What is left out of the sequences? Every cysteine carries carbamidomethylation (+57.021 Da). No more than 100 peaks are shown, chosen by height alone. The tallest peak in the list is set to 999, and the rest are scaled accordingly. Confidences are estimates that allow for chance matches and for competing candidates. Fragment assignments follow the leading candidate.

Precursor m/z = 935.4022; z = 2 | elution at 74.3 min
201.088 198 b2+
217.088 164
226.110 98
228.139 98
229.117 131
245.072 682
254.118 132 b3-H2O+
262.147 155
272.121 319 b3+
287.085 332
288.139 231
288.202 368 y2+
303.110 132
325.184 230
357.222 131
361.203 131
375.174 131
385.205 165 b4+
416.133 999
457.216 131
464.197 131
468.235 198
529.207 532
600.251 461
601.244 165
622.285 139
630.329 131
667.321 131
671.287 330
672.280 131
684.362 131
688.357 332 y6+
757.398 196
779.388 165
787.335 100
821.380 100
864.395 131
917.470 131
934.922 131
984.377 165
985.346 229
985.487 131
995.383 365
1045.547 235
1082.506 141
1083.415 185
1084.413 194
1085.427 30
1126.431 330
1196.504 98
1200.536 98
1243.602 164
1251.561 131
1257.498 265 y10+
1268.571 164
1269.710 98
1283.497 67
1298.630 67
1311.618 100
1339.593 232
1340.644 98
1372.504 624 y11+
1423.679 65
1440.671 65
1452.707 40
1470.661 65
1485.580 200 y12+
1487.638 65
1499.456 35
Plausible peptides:
- EAALIDM[Oxidation]M[Oxidation]CDGVEDLR | highly likely
Elemental formula: C74H124N20O30S3
Theoretical neutral mass: 1868.7954 Da
Share of listed intensity explained: 19%
Bond coverage: 7 of 15
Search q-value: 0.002
Residues the ladder does not order: E1-A2, M7-D10, G11-D14, L15-R16

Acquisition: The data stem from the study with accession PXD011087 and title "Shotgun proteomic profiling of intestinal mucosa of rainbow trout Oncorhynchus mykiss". Sample source (organism): Oncorhynchus mykiss. Conditions of this sample: material: posterior intestinal mucosa; treatment: Yersinia ruckeri biotype 2 (A7959-11) bath exposure; time: 3 days post exposure; extract: FASP tryptic digest. Protein cleavage by trypsin. Measured on TripleTOF 5600.